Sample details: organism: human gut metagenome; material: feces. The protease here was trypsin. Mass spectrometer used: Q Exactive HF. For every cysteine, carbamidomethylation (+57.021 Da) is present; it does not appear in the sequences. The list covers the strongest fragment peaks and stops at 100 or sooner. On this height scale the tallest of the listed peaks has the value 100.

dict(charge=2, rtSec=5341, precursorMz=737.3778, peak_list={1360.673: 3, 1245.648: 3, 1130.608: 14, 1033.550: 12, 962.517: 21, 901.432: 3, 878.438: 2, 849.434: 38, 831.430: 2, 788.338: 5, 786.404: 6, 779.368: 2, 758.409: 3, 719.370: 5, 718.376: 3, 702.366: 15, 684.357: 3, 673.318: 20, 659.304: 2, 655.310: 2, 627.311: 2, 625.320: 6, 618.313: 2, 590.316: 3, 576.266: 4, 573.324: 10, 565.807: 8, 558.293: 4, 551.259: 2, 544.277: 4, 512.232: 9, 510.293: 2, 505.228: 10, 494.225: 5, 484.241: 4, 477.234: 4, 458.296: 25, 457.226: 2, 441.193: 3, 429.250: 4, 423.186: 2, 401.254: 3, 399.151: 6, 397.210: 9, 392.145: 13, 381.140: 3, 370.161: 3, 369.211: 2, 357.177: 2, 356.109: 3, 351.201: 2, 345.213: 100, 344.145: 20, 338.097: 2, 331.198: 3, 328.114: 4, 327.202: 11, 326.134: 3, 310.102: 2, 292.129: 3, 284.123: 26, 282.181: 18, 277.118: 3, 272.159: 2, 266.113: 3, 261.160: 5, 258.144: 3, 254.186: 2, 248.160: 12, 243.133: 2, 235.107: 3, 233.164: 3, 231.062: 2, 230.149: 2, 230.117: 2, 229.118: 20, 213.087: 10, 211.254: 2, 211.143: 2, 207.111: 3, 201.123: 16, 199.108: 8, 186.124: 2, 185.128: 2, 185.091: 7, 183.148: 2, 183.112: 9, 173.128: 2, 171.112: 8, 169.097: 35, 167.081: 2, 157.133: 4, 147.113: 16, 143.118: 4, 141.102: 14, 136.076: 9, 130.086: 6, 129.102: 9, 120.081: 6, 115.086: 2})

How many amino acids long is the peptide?
13 amino acid residues.

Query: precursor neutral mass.
By the relation M = (m/z − 1.00728) × 2, M is 1472.741 Da.

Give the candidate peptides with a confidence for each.
LDDPALFEDIPTK
Reliability: secure, 99%

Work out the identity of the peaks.
y1 = 147.113; y2 = 248.160; y3 = 345.213; y4 = 458.296; y5 = 573.324; y6 = 702.366; y7 = 849.434; y8 = 962.517; y9 = 1033.550; y10 = 1130.608; y10^2+ = 565.807; b2 = 229.118; b3 = 344.145; b4 = 441.193; b5 = 512.232; b6 = 625.320; b8 = 901.432; y1-18 = 129.102; y1-17 = 130.086; y2-18 = 230.149; y3-18 = 327.202; y6-18 = 684.357; y7-18 = 831.430; b3-18 = 326.134; b4-18 = 423.186; b5-18 = 494.225; a2 = 201.123; a5 = 484.241; internal PA-28 = 141.102; internal AL-28 = 157.133; internal PA = 169.097; internal PT-28 = 171.112; internal IP-28 = 183.148; internal DP-28 = 185.091; internal AL = 185.128; internal PT = 199.108; internal IP = 211.143; internal DP = 213.087; internal DD = 231.062; internal LF-28 = 233.164; internal LF = 261.160; internal FE = 277.118; internal PAL = 282.181; internal DPA = 284.123; internal DDP = 328.114; internal FED = 392.145; internal DPAL = 397.210; internal DDPA = 399.151; internal PALF = 429.250; internal LFED = 505.228; internal PALFE = 558.293; internal PALFED = 673.318; immonium F = 120.081

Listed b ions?
b2, b3, b4, b5, b6 and b8.

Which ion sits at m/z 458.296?
The ion observed at m/z 458.296 is y4. It represents the last 4 residues (IPTK), charge 1+.